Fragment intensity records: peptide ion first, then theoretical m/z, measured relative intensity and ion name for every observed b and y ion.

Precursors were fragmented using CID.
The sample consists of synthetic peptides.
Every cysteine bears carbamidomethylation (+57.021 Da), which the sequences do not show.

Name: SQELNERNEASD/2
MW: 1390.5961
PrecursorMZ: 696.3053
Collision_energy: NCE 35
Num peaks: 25
216.098 10 b2
221.077 13 y2
292.114 9 y3
345.140 15 b3
346.154 1 y6^2+
421.157 3 y4
458.225 12 b4
486.231 3 b8^2+
524.239 4 y9^2+
535.199 7 y5
550.752 14 b9^2+
572.267 18 b5
586.271 94 b10^2+
588.760 6 y10^2+
629.787 100 b11^2+
652.789 5 y11^2+
691.301 4 y6
820.343 18 y7
857.411 18 b7
934.386 43 y8
971.454 10 b8
1047.470 24 y9
1100.497 38 b9
1171.534 49 b10
1176.513 34 y10

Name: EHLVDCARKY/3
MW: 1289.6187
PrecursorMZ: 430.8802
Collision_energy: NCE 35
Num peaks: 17
182.081 10 y1
267.109 7 b2
269.161 1 y4^2+
310.176 2 y2
349.176 56 y5^2+
380.193 3 b3
406.690 23 y6^2+
413.182 12 b7^2+
456.224 46 y7^2+
466.277 1 y3
512.766 100 y8^2+
537.314 3 y4
555.280 19 b9^2+
581.295 3 y9^2+
594.288 5 b5
697.345 2 y5
812.372 1 y6

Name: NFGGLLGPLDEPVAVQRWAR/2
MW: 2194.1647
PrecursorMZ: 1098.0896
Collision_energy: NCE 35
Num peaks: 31
376.162 2 b4
432.235 4 y3
489.246 3 b5
588.336 1 y4
602.330 5 b6
606.336 38 y10^2+
659.351 4 b7
663.849 2 y11^2+
716.395 2 y5
756.404 1 b8
768.918 5 y13^2+
797.428 10 y14^2+
815.464 2 y6
853.970 6 y15^2+
869.488 7 b9
886.501 4 y7
910.513 5 y16^2+
939.023 5 y17^2+
967.534 15 y18^2+
984.515 20 b10
985.569 13 y8
1041.068 6 y19^2+
1082.622 28 y9
1113.557 1 b11
1211.664 100 y10
1309.679 4 b13
1326.691 3 y11
1380.716 2 b14
1536.828 1 y13
1607.843 1 b16
1763.944 1 b17

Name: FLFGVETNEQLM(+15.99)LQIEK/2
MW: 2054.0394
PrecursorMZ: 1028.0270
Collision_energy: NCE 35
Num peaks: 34
389.239 32 y3
408.228 3 b3
465.250 8 b4
517.298 25 y4
564.318 23 b5
630.382 43 y5
631.326 11 y10^2+
681.850 5 y11^2+
693.361 16 b6
746.372 4 y12^2+
777.417 54 y6
794.408 10 b7
795.906 6 y13^2+
824.417 14 y14^2+
890.502 52 y7
897.951 95 y15^2+
908.451 13 b8
954.493 10 y16^2+
1018.560 56 y8
1037.494 5 b9
1147.603 41 y9
1165.552 23 b10
1261.646 63 y10
1278.636 27 b11
1362.693 76 y11
1425.672 19 b12
1491.736 100 y12
1538.756 22 b13
1590.804 6 y13
1647.826 15 y14
1666.815 23 b14
1779.899 16 b15
1794.894 4 y15
1908.941 6 b16

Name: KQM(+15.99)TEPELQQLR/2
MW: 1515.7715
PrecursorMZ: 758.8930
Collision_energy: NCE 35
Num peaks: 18
257.161 1 b2
288.203 1 y2
416.262 7 y3
442.253 4 y7^2+
487.237 1 b8^2+
544.320 9 y4
634.286 13 b5
657.404 13 y5
694.846 7 y11^2+
786.447 1 y6
860.382 4 b7
883.500 100 y7
973.466 1 b8
1012.542 10 y8
1113.590 18 y9
1260.625 13 y10
1342.667 3 b11
1388.684 3 y11

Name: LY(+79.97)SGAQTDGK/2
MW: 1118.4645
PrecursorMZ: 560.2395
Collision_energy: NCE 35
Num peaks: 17
204.134 7 y2
319.161 3 y3
357.121 54 b2
420.209 12 y4
444.153 11 b3
501.174 6 b4
503.698 6 y9^2+
548.267 14 y5
572.212 3 b5
619.305 5 y6
676.326 19 y7
700.270 4 b6
763.358 100 y8
801.318 2 b7
916.345 9 b8
973.366 4 b9
1006.388 7 y9

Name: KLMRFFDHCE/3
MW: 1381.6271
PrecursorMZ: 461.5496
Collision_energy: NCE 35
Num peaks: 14
148.060 12 y1
242.186 1 b2
308.091 17 y2
373.227 2 b3
412.236 1 b6^2+
427.661 5 y6^2+
445.150 5 y3
505.711 1 y7^2+
529.328 18 b4
538.279 17 b8^2+
560.177 2 y4
571.231 23 y8^2+
618.294 31 b9^2+
627.773 100 y9^2+

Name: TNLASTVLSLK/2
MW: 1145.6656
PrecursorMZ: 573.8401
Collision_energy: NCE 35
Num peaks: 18
216.098 44 b2
260.197 4 y2
329.182 42 b3
330.718 5 y6^2+
347.229 30 y3
400.219 22 b4
460.313 21 y4
466.295 6 y9^2+
487.251 5 b5
559.381 9 y5
660.429 18 y6
687.367 4 b7
747.461 79 y7
800.451 12 b8
818.498 100 y8
887.483 3 b9
931.582 66 y9
1000.567 2 b10

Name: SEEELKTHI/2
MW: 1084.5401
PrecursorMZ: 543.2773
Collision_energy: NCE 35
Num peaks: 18
217.082 35 b2
269.161 11 y2
306.197 1 y5^2+
346.124 14 b3
370.208 23 y3
370.719 8 y6^2+
435.240 62 y7^2+
475.167 17 b4
477.730 100 b8^2+
498.303 43 y4
499.761 24 y8^2+
588.251 13 b5
611.388 42 y5
716.346 3 b6
740.430 35 y6
817.394 12 b7
869.473 41 y7
954.453 17 b8

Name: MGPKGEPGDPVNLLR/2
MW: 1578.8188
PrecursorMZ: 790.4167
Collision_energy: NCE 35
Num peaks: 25
286.122 2 b3
401.287 1 y3
414.217 5 b4
471.238 3 b5
515.330 2 y4
583.812 1 y11^2+
600.281 37 b6
646.819 2 b13^2+
647.859 2 y12^2+
696.386 28 y13^2+
697.334 3 b7
711.451 100 y6
724.896 7 y14^2+
754.355 3 b8
826.478 2 y7
869.382 62 b9
883.500 3 y8
980.552 76 y9
1065.503 2 b11
1109.595 7 y10
1166.616 32 y11
1179.546 1 b12
1292.630 1 b13
1294.711 2 y12
1405.714 3 b14

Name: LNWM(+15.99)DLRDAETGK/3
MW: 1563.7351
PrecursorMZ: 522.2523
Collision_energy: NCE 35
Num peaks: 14
228.134 8 b2
305.182 2 y3
388.698 3 y7^2+
414.214 2 b3
445.241 75 y8^2+
473.234 2 b7^2+
502.754 5 y9^2+
505.262 2 y5
576.272 9 y10^2+
620.289 2 y6
630.788 2 b10^2+
669.311 100 y11^2+
676.276 17 b5
726.333 21 y12^2+